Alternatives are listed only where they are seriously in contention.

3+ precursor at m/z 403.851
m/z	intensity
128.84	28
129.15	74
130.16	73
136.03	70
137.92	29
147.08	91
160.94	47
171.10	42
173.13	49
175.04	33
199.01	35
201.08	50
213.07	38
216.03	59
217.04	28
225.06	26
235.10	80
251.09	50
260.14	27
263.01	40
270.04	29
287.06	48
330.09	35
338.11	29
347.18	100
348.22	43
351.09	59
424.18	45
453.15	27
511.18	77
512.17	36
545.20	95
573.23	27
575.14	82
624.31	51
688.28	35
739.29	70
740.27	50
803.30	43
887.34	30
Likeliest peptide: AGMFDISHM[Oxidation]GK [99%]
Modifications: oxidation on M9 | Elemental formula: C51H80N14O16S2 | Theoretical neutral mass: 1208.5318 Da | Matched intensity: 17% | Bond coverage: 6 of 10 | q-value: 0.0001 | Organism: Trichodesmium erythraeum | Order not shown by the fragments: A1-M3, S7-H8, M9-G10
Identified fragments: 147.08 (y1), 260.14 (b3), 351.09 (y3), 575.14 (y5), 688.28 (y6), 803.30 (y7)

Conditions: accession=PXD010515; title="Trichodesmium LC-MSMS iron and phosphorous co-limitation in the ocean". Sample: Trichodesmium erythraeum IMS101. Conditions of this sample: strain: IMS101. Protease used: trypsin. Measured on Orbitrap Fusion. Fragments were measured at unit resolution, so match them within 0.5 m/z.